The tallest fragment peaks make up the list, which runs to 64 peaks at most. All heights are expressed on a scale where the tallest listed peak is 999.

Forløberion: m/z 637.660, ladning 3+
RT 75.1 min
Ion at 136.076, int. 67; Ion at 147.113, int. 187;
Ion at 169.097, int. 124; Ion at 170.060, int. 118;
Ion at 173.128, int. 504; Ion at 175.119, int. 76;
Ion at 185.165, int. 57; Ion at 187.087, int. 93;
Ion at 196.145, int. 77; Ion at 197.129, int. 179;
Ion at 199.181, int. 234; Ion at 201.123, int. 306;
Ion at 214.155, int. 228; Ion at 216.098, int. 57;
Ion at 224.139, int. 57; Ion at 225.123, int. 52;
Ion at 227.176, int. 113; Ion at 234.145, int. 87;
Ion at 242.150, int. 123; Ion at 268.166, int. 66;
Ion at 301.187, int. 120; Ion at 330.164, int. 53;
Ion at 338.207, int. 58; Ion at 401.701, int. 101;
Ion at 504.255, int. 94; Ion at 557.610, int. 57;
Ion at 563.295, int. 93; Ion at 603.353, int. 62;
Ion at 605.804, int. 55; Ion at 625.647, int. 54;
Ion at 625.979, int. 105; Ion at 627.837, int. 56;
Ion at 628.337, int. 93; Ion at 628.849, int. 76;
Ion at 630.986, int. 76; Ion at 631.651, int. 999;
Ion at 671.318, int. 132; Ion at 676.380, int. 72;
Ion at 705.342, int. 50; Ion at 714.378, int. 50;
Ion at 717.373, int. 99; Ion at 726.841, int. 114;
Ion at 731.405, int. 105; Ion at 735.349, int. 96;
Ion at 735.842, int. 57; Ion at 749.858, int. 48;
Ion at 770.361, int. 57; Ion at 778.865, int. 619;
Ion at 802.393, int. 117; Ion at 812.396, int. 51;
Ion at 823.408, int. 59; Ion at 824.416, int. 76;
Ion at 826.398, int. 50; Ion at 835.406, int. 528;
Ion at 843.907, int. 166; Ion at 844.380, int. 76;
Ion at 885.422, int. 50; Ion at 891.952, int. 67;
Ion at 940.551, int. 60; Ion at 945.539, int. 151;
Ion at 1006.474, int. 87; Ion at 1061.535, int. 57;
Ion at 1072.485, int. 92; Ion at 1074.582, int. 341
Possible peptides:
#1 QLLSQMEEKEEQYKK | confident, 99%
Calculated mass: 1909.9455 Da; Intensity explained: 47%; Bond coverage: 8 of 14; Protein: Golgin subfamily A member 4 (GOLGA4, Q13439); Order taken from the database: E7-K9, E10-K14
Marked peaks: 631.65: precursor-H2O 3+ | 778.87: y12 2+ | 835.41: y13 2+ | 199.18: LL-CO internal | 214.16: a2 | 147.11: y1 | 671.32: y10 2+ | 242.15: b2 | 726.84: y11-NH3 2+ | 227.18: LL internal | 735.35: y11 2+ | 824.42: y6 | 136.08: imm Y | 891.95: y14 2+ | 338.21: b3-NH3 | 216.10: SQ internal | 224.14: b2-H2O | 770.36: y12-NH3 2+ | 605.80: y9 2+ | 225.12: b2-NH3 | 812.40: b7-H2O | 826.40: y13-H2O 2+
Likely co-fragmented peptide: TVETLQQQLSK, charge 2, m/z 637.85; its peaks: 201.12: b2 | 234.15: y2 | 330.16: b3 | 731.41: y6 | 945.54: y8 | 1074.58: y9

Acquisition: Source species: Homo sapiens. The study asks whether the DNA methyltransferase inhibitor decitabine (5-aza-2'-deoxycytidine) induces presentation of new HLA peptides, especially from cancer/testis antigens, in three human glioblastoma cell lines. HLA peptidomes of treated and untreated cells were analysed by LC-MS/MS alongside transcriptomes and proteomes. Sample details: material: glioblastoma cell line cells. MS2 fragmentation method: HCD.